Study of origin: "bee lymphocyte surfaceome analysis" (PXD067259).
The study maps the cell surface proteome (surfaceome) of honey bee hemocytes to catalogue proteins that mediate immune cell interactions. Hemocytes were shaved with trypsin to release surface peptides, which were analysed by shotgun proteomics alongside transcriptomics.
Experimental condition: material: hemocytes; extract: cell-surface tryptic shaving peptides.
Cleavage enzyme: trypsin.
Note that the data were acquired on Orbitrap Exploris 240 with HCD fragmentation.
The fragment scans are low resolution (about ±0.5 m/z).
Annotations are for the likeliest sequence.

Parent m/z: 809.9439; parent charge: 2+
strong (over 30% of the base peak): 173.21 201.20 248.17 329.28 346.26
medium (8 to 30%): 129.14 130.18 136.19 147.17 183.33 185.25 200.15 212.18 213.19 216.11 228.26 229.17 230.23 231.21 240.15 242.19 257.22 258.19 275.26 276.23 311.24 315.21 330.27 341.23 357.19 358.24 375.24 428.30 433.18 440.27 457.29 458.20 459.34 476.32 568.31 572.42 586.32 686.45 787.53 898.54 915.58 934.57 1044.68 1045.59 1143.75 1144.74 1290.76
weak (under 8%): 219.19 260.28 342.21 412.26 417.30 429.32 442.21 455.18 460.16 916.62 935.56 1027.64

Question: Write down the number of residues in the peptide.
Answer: Its length is 14 residues.

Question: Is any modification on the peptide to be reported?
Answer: Modifications to report: none.

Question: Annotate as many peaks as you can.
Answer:
m/z 129.14: y1-H2O+
m/z 147.17: y1+
m/z 173.21: a2+
m/z 201.20: b2+
m/z 257.22: y2-H2O+
m/z 258.19: y2-NH3+
m/z 275.26: y2+
m/z 311.24: b3-H2O+
m/z 329.28: b3+
m/z 346.26: y3+
m/z 442.21: y4-NH3+
m/z 459.34: y4+
m/z 460.16: y4+ M+1
m/z 476.32: b4+
m/z 572.42: y5+
m/z 686.45: y6+ or b6-H2O+
m/z 787.53: y7+
m/z 898.54: y8-NH3+
m/z 915.58: y8+
m/z 1027.64: y9-NH3+
m/z 1044.68: y9+
m/z 1045.59: y9+ M+1
m/z 1143.75: y10+
m/z 1144.74: y10+ M+1
m/z 1290.76: y11+

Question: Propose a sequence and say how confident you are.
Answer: SIQFVEQTNLLAQK
Certainty: very strong

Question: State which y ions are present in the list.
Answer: y1, y2, y3, y4, y5, y7, y8, y9, y10 and y11.

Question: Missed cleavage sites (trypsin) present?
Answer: Zero missed sites.

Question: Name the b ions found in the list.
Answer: b2, b3 and b4.

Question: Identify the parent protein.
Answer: Kinectin isoform X1 (LOC409414, A0A7M7L2R2), residues 817 to 830.